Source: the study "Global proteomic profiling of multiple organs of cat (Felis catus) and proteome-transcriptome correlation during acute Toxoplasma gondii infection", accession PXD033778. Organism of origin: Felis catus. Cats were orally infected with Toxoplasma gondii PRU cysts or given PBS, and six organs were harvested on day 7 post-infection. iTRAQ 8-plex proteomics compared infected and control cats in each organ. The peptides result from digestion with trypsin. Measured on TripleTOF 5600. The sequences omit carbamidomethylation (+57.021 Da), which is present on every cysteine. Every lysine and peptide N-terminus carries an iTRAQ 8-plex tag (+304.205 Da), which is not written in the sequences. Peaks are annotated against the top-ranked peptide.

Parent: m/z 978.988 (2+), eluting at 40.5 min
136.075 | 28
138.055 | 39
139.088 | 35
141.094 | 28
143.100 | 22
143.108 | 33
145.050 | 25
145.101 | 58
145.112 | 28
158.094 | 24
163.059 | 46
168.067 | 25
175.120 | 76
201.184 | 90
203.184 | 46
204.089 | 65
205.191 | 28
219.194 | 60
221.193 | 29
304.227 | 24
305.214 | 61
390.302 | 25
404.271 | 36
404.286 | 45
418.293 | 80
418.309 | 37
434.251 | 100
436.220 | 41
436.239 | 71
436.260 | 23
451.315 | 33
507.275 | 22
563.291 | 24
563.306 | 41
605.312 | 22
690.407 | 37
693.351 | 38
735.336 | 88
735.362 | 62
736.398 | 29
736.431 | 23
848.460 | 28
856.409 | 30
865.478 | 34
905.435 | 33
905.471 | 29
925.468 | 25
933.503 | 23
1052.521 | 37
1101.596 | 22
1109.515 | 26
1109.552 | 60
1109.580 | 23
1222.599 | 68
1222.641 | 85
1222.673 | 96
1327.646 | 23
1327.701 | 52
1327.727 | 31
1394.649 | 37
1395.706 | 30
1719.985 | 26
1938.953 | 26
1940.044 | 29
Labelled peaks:
175.120  y1 +R
693.351  y5
856.409  y6 +Y
1052.521  y8 +PV
1109.552  y9 +G
1222.641  y10 +L
434.251  b1 +E
563.291  b2 +E
735.336  b4 +GD
905.435  b6 +LG
158.094  y1-17
136.075  imm(Y)
305.214  whole tag
Proposed sequence: EEGDLGPVYGFQWR, probability 99%
PTMs: only the fixed ones
Monoisotopic mass: 1955.9684 Da
Explained intensity: 26%
Bonds covered: 8 of 13
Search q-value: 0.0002